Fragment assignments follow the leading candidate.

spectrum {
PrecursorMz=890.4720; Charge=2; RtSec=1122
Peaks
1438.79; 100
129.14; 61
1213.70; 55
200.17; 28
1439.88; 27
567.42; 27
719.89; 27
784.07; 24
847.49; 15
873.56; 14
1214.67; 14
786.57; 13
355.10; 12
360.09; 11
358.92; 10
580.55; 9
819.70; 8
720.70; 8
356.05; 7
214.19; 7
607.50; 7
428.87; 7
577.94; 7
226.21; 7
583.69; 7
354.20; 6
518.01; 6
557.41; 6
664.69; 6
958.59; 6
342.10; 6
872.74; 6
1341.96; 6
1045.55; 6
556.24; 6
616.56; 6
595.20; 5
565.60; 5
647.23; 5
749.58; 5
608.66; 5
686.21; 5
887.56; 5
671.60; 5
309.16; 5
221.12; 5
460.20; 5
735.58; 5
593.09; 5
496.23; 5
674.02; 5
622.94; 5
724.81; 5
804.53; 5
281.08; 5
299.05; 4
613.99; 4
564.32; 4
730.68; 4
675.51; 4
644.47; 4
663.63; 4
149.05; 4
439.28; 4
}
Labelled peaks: 214.19 = b3, 439.28 = b5, 460.20 = y4, 496.23 = b6, 567.42 = b7, 607.50 = y13(2+), 719.89 = y16(2+), 735.58 = b9, 784.07 = y17(2+), 786.57 = y8, 804.53 = b10-H2O, 819.70 = y18(2+), 887.56 = y9, 958.59 = y10, 1045.55 = y11, 1213.70 = y13, 1214.67 = y13 iso1, 1438.79 = y16, 1439.88 = y16 iso1
Assignment: AAAKPGAPASATPAASPSTR
Est. probability: 0.99
Elemental formula: C75H126N24O26
Bond coverage: 11 of 19
Precursor neutral mass: 1778.929 Da
Stretches of unproven order: P8-A9, P13-S16, P17-R20

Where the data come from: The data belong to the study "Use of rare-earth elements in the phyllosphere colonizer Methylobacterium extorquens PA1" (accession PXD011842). The sample was prepared from Methylorubrum extorquens PA1. Conditions of this sample: strain: PA1; material: bacterial cells. Enzyme used for proteolysis: trypsin. Precursors were fragmented using HCD; instrument: Orbitrap Fusion. Fragment masses are of low resolution, good to about 0.5 m/z.